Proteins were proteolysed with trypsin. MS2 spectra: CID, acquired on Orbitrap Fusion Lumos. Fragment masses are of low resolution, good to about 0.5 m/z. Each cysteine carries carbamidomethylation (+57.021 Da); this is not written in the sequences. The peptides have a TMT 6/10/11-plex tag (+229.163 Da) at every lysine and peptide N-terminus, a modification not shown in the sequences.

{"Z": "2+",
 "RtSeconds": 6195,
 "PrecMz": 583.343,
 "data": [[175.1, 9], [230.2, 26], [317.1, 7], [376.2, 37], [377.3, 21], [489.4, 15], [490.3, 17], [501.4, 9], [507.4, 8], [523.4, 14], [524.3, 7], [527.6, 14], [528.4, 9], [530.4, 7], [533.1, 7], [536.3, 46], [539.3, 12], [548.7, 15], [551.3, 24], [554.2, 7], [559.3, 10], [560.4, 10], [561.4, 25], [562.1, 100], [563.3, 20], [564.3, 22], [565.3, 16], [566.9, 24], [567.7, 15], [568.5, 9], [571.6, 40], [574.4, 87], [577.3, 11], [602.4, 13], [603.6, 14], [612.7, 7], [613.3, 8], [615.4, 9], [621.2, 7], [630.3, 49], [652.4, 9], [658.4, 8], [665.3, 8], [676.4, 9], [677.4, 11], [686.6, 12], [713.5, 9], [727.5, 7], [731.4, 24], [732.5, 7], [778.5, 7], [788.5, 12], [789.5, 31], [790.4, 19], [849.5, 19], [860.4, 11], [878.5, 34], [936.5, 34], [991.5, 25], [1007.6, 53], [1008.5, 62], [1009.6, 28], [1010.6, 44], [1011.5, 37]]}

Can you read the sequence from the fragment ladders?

Neutral mass 1164.671 Da (precursor m/z 583.343, 2+).

y ladder (C-terminus first), start = water + proton (19.018):
y1 175.1: +156.1 = R
y? 536.3: +361.2 = residues left unassigned
y? 665.3: +129.0 = E
y? 778.5: +113.2 = L/I
y? 849.5: +71.0 = A
Taking the last y ion from MH+ leaves 316.2 = S with the terminal +229.16

b series read N-terminus first; origin at a proton (1.007):
b1 317.1: +316.1 = S with the terminal +229.16
b3 501.4: +184.3 = a gap, perhaps A + L/I, or P + S
b4 630.3: +128.9 = E
b5 731.4: +101.1 = T
b6 878.5: +147.1 = F
b7 991.5: +113.0 = L/I
Last b ion to MH+ minus water: 156.2 = R

The peptide that matches is SALETFLR, with a calculated mass of 1164.671 Da. Telling L from I takes more than these masses.

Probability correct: 99%
Ion assignments: 175.1 y1; 317.1 b1; 501.4 b3; 536.3 y4; 574.4 prec-H2O^2+; 630.3 b4; 665.3 y5; 731.4 b5; 732.5 b5 isotope; 778.5 y6; 849.5 y7; 860.4 b6-H2O; 878.5 b6; 991.5 b7